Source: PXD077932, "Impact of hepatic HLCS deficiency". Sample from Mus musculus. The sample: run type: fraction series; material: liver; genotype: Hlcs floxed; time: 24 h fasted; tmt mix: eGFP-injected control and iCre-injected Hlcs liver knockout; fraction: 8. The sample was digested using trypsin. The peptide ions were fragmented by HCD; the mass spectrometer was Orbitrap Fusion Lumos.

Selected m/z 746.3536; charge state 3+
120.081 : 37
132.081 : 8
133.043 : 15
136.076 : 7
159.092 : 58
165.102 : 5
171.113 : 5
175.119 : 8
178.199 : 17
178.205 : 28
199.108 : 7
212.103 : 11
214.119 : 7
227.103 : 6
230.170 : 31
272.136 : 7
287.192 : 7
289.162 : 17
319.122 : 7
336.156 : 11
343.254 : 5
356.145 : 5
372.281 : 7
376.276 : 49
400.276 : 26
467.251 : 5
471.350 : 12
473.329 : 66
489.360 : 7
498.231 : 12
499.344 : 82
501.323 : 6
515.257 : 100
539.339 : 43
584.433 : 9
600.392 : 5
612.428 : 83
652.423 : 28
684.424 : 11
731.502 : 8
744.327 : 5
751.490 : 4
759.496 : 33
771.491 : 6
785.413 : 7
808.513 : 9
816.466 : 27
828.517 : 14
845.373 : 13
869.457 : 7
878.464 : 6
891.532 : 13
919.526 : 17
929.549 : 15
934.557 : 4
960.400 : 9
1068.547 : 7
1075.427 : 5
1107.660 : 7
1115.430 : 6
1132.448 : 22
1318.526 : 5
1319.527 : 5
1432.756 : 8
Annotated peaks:
ion	m/z
Imm-F	120.081
Imm-C(cam)	133.043
Imm-W	159.092
y1	175.119
internal PE-CO	199.108
internal PE	227.103
cleaved tag	230.170
y2-NH3	272.136
b1	287.192
y2	289.162
a2	372.281
b2	400.276
a3	471.350
y4-NH3	498.231
b3	499.344
y4	515.257
a4	584.433
b4	612.428
a5	731.502
y6	744.327
b5	759.496
y7	845.373
a6	891.532
b6	919.526
y8	960.400
y9	1075.427
y10-NH3	1115.430
y10	1132.448
y11	1318.526
y11 13C	1319.527
Best hit: (+229.16)-GLVIFC(+57.02)WGDDTNDPENR
Assignment confidence: confident
Mods: a TMT 6/10/11-plex tag on the N-terminus and carbamidomethylation on C6; Calculated mass: 2236.0422 Da; Explained intensity: 59%; Cleavages seen: 14 of 16; From protein: Glycerophosphocholine phosphodiesterase GPCPD1 (Gpcpd1, Q8C0L9); Precursor neutral mass: 2236.039 Da